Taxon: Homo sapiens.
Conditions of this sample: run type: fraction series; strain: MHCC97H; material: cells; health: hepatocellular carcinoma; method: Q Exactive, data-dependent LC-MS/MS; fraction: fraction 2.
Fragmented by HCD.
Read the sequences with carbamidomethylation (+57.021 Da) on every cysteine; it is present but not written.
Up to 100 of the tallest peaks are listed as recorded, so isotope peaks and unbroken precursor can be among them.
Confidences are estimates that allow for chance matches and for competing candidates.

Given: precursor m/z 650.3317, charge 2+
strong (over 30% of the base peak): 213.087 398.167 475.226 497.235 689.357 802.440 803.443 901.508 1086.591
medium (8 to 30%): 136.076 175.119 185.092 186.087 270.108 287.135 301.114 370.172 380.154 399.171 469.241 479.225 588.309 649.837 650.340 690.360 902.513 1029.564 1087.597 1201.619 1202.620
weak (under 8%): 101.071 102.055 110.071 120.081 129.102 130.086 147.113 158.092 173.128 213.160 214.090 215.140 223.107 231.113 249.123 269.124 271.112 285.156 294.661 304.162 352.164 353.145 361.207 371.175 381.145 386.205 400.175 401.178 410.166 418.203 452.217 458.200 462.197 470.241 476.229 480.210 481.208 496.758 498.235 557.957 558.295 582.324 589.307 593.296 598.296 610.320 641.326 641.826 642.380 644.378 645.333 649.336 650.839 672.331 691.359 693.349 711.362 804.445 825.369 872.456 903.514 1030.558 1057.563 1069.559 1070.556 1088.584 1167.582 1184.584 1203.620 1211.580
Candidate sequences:
#1 PDGQVITIGNER with an M+1 precursor | strong, 90%
Elemental formula: C54H91N17O20; Share of listed intensity explained: 89%; Measured neutral mass: 1298.649 Da (M+1 peak)
Peak annotations:
* 175.119 = y1+
* 304.162 = y2+
* 418.203 = y3+
* 475.226 = y4+
* 588.309 = y5+
* 689.357 = y6+
* 802.440 = y7+
* 901.508 = y8+
* 1029.564 = y9+
* 1086.591 = y10+
* 1201.619 = y11+
* 213.087 = b2+
* 270.108 = b3+
* 398.167 = b4+
* 497.235 = b5+
* 610.320 = b6+
* 711.362 = b7+
* 158.092 = y1-NH3+
* 287.135 = y2-NH3+
* 458.200 = y4-NH3+
* 672.331 = y6-NH3+
* 1069.559 = y10-NH3+
* 1184.584 = y11-NH3+
* 380.154 = b4-H2O+
* 479.225 = b5-H2O+
* 480.210 = b5-NH3+
* 593.296 = b6-NH3+
* 693.349 = b7-H2O+
* 185.092 = a2+
* 370.172 = a4+
* 469.241 = a5+
* 582.324 = a6+
* 641.326 = precursor-NH3++
* 649.837 = precursor++
* 186.087 = internal GQ
* 213.160 = internal VI
* 215.140 = internal IT
* 285.156 = internal GQV
* 301.114 = internal DGQ
* 386.205 = internal TIGN
* 101.071 = immonium Q
* 102.055 = immonium E
* 214.090 = b2+ 13C
* 271.112 = b3+ 13C
* 371.175 = a4+ 13C
* 399.171 = b4+ 13C
* 400.175 = b4+ 13C2
* 401.178 = b4+ 13C3
* 470.241 = a5+ 13C
* 476.229 = y4+ 13C
* 498.235 = b5+ 13C
* 589.307 = y5+ 13C
* 641.826 = precursor-NH3++ 13C
* 650.340 = precursor++ 13C
* 650.839 = precursor++ 13C2
* 690.360 = y6+ 13C
* 691.359 = y6+ 13C2
* 803.443 = y7+ 13C
* 804.445 = y7+ 13C2
* 902.513 = y8+ 13C
* 903.514 = y8+ 13C2
* 1070.556 = y10-NH3+ 13C
* 1087.597 = y10+ 13C
* 1202.620 = y11+ 13C
* 1203.620 = y11+ 13C2